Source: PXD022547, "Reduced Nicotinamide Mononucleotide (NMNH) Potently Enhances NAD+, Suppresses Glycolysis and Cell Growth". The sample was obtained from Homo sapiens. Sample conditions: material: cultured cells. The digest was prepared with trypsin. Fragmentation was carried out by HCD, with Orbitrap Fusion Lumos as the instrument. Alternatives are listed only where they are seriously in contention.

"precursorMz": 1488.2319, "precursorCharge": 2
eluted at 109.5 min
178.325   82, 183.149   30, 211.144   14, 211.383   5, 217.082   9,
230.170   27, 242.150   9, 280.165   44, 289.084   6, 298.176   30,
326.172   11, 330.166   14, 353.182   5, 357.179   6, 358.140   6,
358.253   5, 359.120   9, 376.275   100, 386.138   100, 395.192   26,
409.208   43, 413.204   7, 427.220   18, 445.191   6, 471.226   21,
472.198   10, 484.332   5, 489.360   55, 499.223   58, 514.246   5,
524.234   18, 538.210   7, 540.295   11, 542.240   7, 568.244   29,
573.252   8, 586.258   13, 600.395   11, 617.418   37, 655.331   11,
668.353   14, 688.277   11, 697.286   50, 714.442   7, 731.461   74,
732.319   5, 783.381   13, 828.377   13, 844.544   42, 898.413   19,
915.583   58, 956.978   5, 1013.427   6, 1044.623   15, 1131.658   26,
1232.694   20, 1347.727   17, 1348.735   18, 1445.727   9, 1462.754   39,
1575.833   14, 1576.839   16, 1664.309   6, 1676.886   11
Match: [Acetyl]-MDPLSELQDDLTLDDTSEALNQLK[TMT6plex]
Probability: 0.99
Monoisotopic mass: 2974.4532 Da | Precursor error: -1.3 ppm | Intensity explained: 77% | Protein: Rho GTPase-activating protein 1 (ARHGAP1, Q07960) | Observed mass: 2974.449 Da | Order not shown by the fragments: M1-D2, E6-L7, Q8-L11
Ion assignments: 183.149 = PL-CO internal, 211.144 = PL internal, 217.082 = SE internal, 230.170 = whole tag, 242.150 = LQ internal, 280.165 = PLS-H2O internal, 289.084 = b2, 298.176 = PLS internal, 326.172 = DPL internal, 330.166 = LSE internal, 357.179 = LQD internal, 358.140 = a3, 359.120 = QDD internal, 376.275 = y1, 386.138 = b3, 413.204 = DPLS internal, 427.220 = PLSE internal, 445.191 = DDLT internal, 471.226 = a4, 489.360 = y2, 499.223 = b4, 568.244 = b5-H2O, 586.258 = b5, 600.395 = y3-NH3, 617.418 = y3, 697.286 = b6-H2O, 714.442 = y4-NH3, 731.461 = y4, 828.377 = b7, 844.544 = y5, 915.583 = y6, 1044.623 = y7, 1131.658 = y8, 1232.694 = y9, 1347.727 = y10, 1348.735 = y10 M+1, 1445.727 = y11-NH3, 1462.754 = y11, 1575.833 = y12, 1576.839 = y12 M+1, 1676.886 = y13